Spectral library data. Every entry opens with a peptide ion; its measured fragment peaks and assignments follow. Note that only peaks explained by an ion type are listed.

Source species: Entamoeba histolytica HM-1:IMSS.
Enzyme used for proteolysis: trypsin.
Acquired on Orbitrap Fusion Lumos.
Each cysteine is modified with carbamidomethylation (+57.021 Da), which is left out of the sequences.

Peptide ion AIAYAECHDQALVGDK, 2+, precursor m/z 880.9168
[157.133, 88] (a2)
[185.128, 85] (b2)
[207.113, 20] (int AY-CO)
[235.108, 22] (int AY)
[256.166, 94] (b3)
[262.140, 28] (y2)
[306.145, 20] (int AYA)
[319.161, 100] (y3)
[418.230, 56] (y4)
[531.313, 21] (y5)
[571.767, 10] (y10 2+)
[580.245, 8] (b10 2+)
[602.350, 18] (y6)
[615.766, 8] (b11 2+)
[636.285, 8] (y11 2+)
[636.789, 9] (y11 2+ 13C)
[671.805, 23] (y12 2+)
[713.382, 7] (y7-NH3)
[730.410, 20] (y7)
[753.337, 30] (y13 2+)
[753.839, 31] (y13 2+ 13C)
[788.856, 44] (y14 2+)
[845.439, 28] (y8)
[982.494, 31] (y9)
[1031.420, 11] (b9)
[1142.524, 34] (y10)
[1159.483, 31] (b10)
[1230.522, 32] (b11)
[1253.567, 7] (y11-H2O)
[1271.568, 35] (y11)
[1342.604, 41] (y12)
[1343.606, 66] (b12)
[1442.671, 17] (b13)
[1505.669, 18] (y13)
[1506.669, 20] (y13 13C)
[1576.711, 19] (y14)
Reliability: 99%

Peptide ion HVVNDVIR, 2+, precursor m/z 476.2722
[110.071, 99] (immonium H)
[112.087, 9] (immonium R-NH3)
[158.092, 8] (y1-NH3)
[175.119, 46] (y1)
[209.140, 100] (a2)
[237.135, 49] (b2)
[318.193, 10] (b3-H2O)
[387.272, 16] (y3)
[502.298, 19] (y4)
[715.409, 50] (y6)
[814.477, 23] (y7)
Reliability: 99%